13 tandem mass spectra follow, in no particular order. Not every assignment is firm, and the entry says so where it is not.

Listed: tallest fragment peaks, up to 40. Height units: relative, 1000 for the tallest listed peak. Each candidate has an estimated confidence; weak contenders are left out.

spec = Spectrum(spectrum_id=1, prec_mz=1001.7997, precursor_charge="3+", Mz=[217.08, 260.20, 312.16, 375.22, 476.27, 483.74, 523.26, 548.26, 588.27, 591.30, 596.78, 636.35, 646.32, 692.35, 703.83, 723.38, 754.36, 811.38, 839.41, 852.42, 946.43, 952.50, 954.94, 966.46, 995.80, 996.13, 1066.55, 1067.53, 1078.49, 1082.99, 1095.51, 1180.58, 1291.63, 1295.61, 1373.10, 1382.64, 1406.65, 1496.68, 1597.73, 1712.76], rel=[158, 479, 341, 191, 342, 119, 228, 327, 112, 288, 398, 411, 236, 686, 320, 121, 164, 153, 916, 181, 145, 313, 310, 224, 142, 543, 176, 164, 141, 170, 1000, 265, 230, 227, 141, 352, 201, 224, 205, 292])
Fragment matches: b9 = 1095.51, y7 = 839.41, y6 = 692.35, parent-NH3(3+) = 996.13, y2 = 260.20, b5 = 636.35, b10(2+) = 596.78, y12 = 1382.64, y4 = 476.27, int. PVD = 312.16, b9(2+) = 548.26, b12(2+) = 703.83, y8 = 952.50, y17(2+) = 954.94, y15 = 1712.76, y5 = 591.30, y10 = 1180.58, b11(2+) = 646.32, b11 = 1291.63, b4 = 523.26, y11 = 1295.61, b8 = 966.46, y13 = 1496.68, y14 = 1597.73, b12 = 1406.65, y3 = 375.22, b7 = 852.42, y9 = 1066.55, b19(2+) = 1082.99, b13(2+) = 754.36, int. SE = 217.08, b14(2+) = 811.38, y17-NH3(2+) = 946.43, parent-H2O(3+) = 995.80, b9-NH3 = 1078.49, b6 = 723.38, b8(2+) = 483.74, b10-NH3(2+) = 588.27
Interpretation: KEQHLSENEPVDTNSDNNLFTDTDLK
How sure: 99%
Competing matches: none
Molecular formula: C125H195N35O51 | Mass error: +1.0 ppm

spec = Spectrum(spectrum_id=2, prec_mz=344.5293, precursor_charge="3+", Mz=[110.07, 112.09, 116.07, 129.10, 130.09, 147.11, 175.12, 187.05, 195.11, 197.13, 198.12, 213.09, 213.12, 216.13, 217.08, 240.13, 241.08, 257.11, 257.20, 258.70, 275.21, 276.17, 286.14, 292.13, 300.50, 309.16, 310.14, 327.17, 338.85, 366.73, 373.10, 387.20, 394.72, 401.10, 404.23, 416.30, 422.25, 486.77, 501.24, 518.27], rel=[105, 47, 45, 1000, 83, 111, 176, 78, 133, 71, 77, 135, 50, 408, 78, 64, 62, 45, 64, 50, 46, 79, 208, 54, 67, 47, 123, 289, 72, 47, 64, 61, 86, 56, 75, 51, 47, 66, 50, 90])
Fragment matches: y1-H2O = 129.10, y1 = 147.11, y1-NH3 = 130.09, parent-NH3(3+) = 338.85, y2-H2O = 257.20, y4(2+) = 258.70, y6(2+) = 366.73, y7(2+) = 422.25, y2 = 275.21
Interpretation: STE(-h2o)SELKKK
How sure: 30%
Competing matches: none

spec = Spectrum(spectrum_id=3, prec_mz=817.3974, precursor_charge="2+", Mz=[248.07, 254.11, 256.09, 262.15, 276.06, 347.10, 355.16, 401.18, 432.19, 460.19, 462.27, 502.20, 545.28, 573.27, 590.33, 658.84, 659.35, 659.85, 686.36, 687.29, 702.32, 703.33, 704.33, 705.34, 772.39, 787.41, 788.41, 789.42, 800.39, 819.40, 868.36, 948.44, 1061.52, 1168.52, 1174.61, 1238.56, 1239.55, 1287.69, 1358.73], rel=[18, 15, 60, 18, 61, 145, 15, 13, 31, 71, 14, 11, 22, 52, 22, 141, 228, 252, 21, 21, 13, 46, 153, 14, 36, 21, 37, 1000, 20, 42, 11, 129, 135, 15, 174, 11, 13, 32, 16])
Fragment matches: y10 = 1174.61, b3 = 347.10, y9 = 1061.52, y8 = 948.44, b4 = 460.19, b2 = 276.06, b5 = 573.27, y7 = 819.40, y11 = 1287.69, a4 = 432.19, a5 = 545.28, y5 = 590.33, b6 = 686.36, a2 = 248.07, y2 = 262.15, y12 = 1358.73, y4 = 462.27
Interpretation: N(deam)C(cam)AILIENDQSISR
How sure: 99%
Competing matches: none
Molecular formula: C66H112N20O26S | Mass error: +1.5 ppm

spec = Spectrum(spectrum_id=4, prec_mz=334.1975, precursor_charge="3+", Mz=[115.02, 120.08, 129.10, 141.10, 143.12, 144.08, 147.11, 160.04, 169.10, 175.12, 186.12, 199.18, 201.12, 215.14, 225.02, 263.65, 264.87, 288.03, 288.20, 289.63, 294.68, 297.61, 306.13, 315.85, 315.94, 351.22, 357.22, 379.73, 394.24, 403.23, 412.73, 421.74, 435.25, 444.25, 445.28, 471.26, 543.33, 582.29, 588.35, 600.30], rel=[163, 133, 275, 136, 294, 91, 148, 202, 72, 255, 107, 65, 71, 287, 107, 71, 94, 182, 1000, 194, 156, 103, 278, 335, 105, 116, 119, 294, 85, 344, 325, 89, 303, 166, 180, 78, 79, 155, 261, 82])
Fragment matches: y2 = 288.20, y3 = 403.23, y7-H2O(2+) = 435.25, y6(2+) = 379.73, a2 = 215.14, y4 = 588.35, y1 = 175.12, y7(2+) = 444.25, y4(2+) = 294.68, y5(2+) = 351.22, int. GLK(cam)D = 471.26
Interpretation: LEGLK(cam)DLR
How sure: 75%
Competing matches: none

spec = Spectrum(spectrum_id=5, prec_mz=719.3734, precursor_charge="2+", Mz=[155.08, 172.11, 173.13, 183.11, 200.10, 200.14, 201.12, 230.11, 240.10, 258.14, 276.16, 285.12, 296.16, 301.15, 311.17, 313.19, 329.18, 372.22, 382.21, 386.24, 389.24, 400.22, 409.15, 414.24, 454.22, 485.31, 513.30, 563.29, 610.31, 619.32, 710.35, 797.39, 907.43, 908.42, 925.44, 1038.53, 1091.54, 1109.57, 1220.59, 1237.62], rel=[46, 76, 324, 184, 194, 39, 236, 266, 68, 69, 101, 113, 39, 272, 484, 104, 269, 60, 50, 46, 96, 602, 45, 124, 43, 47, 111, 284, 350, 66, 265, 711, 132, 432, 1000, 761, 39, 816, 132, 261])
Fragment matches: y7 = 925.44, y9 = 1109.57, y8 = 1038.53, y6 = 797.39, b4 = 400.22, b3-H2O = 311.17, y7-NH3 = 908.42, y10-H2O(2+) = 610.31, a2 = 173.13, y4 = 563.29, int. TQA = 301.15, b3 = 329.18, int. TQ = 230.11, y5 = 710.35, y10 = 1237.62, b2 = 201.12, int. QA = 200.10, b2-H2O = 183.11, y7-H2O = 907.43, y10-NH3 = 1220.59, int. TQAI = 414.24, b5 = 513.30, int. QAI = 313.19, y2 = 276.16, y3 = 389.24, int. QA-CO = 172.11, y2-H2O = 258.14, y10(2+) = 619.32, a4 = 372.22, b4-H2O = 382.21, a5 = 485.31, int. SFC(pam) = 409.15, y7-H2O(2+) = 454.22
Interpretation: VTQAIQSFC(pam)LEK
How sure: 90%
Competing matches: none
Molecular formula: C63H104N16O20S | Mass error: -0.8 ppm

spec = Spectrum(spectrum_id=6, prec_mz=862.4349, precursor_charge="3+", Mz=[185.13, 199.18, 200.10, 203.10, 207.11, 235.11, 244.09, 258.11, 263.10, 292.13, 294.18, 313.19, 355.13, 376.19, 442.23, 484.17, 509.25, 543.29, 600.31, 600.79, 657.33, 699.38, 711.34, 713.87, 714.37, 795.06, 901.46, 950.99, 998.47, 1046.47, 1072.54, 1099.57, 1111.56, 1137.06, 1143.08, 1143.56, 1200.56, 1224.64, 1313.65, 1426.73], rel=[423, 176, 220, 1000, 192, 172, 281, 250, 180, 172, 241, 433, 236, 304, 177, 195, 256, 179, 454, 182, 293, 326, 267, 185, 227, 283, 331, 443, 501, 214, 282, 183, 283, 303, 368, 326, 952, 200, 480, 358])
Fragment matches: y2 = 203.10, y11 = 1200.56, y12 = 1313.65, y17(2+) = 950.99, b3 = 313.19, b2 = 185.13, y13 = 1426.73, y16(2+) = 901.46, int. DFI = 376.19, y20(2+) = 1137.06, y12(2+) = 657.33, y19(2+) = 1072.54, int. EN = 244.09, y6 = 711.34, int. HENK = 509.25, int. QE = 258.11, y13(2+) iso1 = 714.37, int. AQ = 200.10, b9 = 1046.47, y13(2+) = 713.87, y11(2+) = 600.79, int. DF = 263.10, b4 = 442.23, int. DF-CO = 235.11
Interpretation: LAQENEVDFILLGGDLFHENKPS
How sure: 99%
Competing matches: none
Molecular formula: C116H177N29O38 | Mass error: +0.7 ppm

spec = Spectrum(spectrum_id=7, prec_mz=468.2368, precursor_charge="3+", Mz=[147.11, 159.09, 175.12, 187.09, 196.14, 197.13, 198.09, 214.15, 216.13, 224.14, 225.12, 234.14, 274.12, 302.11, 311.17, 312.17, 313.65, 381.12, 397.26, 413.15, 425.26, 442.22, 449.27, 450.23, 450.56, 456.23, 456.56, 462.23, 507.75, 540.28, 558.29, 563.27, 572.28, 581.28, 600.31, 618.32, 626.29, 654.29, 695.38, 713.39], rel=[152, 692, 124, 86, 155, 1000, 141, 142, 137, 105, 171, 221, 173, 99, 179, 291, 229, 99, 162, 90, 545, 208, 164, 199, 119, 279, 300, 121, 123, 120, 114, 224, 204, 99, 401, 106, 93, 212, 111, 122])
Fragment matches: none
Interpretation: unknown

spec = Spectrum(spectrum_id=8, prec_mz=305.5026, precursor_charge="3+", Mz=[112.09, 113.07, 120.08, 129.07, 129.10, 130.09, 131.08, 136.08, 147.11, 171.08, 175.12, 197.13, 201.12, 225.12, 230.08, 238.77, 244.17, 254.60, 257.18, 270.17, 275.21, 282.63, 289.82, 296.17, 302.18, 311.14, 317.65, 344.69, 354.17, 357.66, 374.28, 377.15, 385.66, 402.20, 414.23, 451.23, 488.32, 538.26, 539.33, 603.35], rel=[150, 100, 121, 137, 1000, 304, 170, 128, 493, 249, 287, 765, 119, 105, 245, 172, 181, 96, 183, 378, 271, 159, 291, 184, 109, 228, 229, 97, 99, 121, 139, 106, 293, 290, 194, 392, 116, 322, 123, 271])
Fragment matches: y1-H2O = 129.10, y1 = 147.11, y1-NH3 = 130.09, y2 = 275.21, y5 = 603.35, a2 = 171.08, y7(2+) = 414.23, y3 = 374.28, y4 = 488.32, y5(2+) = 302.18
Interpretation: SE(-h2o)IDNVKK
How sure: 70%
Competing matches: S(-h2o)EIDNVKK 20%
These differ only in where the modification sits.

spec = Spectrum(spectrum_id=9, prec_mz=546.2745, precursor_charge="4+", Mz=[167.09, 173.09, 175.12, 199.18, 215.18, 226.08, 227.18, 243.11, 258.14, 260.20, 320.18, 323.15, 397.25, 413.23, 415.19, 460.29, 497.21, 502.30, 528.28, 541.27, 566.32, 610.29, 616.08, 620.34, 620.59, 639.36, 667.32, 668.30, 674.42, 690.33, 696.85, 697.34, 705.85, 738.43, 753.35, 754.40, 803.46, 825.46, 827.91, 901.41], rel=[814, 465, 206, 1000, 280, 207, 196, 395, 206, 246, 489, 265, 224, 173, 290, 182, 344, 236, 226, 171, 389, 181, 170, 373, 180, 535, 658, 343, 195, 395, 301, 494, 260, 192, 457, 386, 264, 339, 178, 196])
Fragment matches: b2 = 173.09, y9(2+) = 566.32, b4 = 415.19, y6 = 803.46, b5 = 528.28, y2-NH3 = 258.14, y5 = 674.42, y3 = 460.29, y13(2+) = 827.91
Interpretation: TANQLM(ox)NDFAEKETLK(cam)QK
How sure: 40%
Competing matches: none

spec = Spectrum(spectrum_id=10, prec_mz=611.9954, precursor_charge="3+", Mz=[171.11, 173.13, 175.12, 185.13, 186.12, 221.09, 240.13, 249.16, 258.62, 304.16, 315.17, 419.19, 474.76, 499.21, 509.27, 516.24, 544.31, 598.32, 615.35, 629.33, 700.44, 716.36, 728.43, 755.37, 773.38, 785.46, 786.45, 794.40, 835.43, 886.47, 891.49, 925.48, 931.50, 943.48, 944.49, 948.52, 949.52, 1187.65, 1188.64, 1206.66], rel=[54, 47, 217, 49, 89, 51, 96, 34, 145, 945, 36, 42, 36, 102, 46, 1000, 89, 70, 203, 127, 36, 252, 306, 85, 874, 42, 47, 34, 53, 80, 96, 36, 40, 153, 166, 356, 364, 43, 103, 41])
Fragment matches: y4 = 516.24, y2 = 304.16, y7 = 773.38, b9 iso1 = 949.52, b9 = 948.52, b7 = 728.43, y6 = 716.36, y1 = 175.12, b6 = 615.35, y9 iso1 = 944.49, y9 = 943.48, y4(2+) = 258.62, y5 = 629.33, y4-NH3 = 499.21, b8 = 891.49, b5 = 544.31, y7-H2O = 755.37, y8 = 886.47, b6-NH3 = 598.32, int. GL = 171.11, int. YG = 221.09, int. IA = 185.13, b12-H2O = 1187.65, y3 = 419.19, y9-H2O = 925.48, y5(2+) = 315.17, a7 = 700.44, b9(2+) = 474.76
Interpretation: GSTK(cam)IALYGLGSIPDER
How sure: 40%
Competing matches: (cam)-GSTKIALYGLGSIPDER 35%
These differ only in where the modification sits.

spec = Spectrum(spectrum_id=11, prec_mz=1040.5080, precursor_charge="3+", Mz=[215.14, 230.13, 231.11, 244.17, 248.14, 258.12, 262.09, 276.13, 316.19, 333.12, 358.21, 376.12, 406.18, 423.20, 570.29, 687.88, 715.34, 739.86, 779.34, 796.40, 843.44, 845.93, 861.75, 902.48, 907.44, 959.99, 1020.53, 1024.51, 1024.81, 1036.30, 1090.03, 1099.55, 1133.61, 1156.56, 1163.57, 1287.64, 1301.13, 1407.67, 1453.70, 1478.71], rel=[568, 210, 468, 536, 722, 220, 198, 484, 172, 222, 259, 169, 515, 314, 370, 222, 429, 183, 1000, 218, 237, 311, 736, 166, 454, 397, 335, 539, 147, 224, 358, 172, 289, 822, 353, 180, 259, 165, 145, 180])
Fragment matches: y6 = 779.34, b2 = 215.14, y7 = 907.44, y6-CH4SO = 715.34, y8 = 1020.53, y9 = 1133.61, y7-CH4SO = 843.44, y11(2+) = 687.88, int. TC(cam)A = 333.12, b3 = 316.19, y19(2+) = 1099.55
Interpretation: TLTC(cam)AFLDSGGTKC(triox)EILQLLKPM(ox)C(cam)EVK
How sure: 30%
Competing matches: none

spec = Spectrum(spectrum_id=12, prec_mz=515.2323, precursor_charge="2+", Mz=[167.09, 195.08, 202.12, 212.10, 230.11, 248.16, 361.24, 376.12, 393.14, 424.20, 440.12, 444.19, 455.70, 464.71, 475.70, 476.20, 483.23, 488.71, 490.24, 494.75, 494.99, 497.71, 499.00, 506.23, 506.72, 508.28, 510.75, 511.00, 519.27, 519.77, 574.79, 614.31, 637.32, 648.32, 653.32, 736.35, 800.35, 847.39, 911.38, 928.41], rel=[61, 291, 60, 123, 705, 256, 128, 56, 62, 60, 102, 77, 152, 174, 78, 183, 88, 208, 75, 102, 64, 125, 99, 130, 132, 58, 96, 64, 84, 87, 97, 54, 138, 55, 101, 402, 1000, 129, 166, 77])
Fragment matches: y6 = 800.35, b2 = 230.11, y6-CH4SO = 736.35, y2 = 248.16, y7(2+) = 464.71, y7-NH3 = 911.38, y7-H2O(2+) = 455.70, y5 = 637.32, parent-NH3(2+) = 506.72, parent-H2O(2+) = 506.23, y3 = 361.24, b2-H2O = 212.10, int. M(diox)EM(ox) = 440.12, parent-CH4SO(2+) = 483.23, y7 = 928.41, b3 = 393.14, a2 = 202.12, y4 = 508.28, b3-NH3 = 376.12
Interpretation: TQM(diox)EM(ox)LTK
How sure: 90%
Competing matches: none
Molecular formula: C40H72N10O17S2 | Mass error: -1.7 ppm

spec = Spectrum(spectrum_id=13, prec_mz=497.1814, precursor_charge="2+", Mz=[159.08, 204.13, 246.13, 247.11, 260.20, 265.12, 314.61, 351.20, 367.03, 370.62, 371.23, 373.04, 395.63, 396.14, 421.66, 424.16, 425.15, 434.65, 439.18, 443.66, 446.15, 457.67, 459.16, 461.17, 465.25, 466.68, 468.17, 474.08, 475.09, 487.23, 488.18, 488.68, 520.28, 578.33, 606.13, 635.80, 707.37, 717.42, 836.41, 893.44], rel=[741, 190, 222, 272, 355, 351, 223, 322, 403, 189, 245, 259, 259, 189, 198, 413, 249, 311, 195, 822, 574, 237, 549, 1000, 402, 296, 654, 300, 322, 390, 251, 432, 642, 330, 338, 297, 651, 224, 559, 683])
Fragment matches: none
Interpretation: not identified

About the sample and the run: The sample was prepared from Homo sapiens. Crosslinking mass spectrometry of purified recombinant human MRE11-RAD50-NBS1 (MRN) complex bound to DNA in the presence of ATM, to support cryo-EM structural models of DNA end sensing. One crosslinked gel sample was injected twice with two stepped collision energy settings. Proteins were subjected to digestion with trypsin. Spectra were acquired on Orbitrap Exploris 480. Peaks come from MaxQuant's processed lists, in which most multiply charged fragments are given as 1+.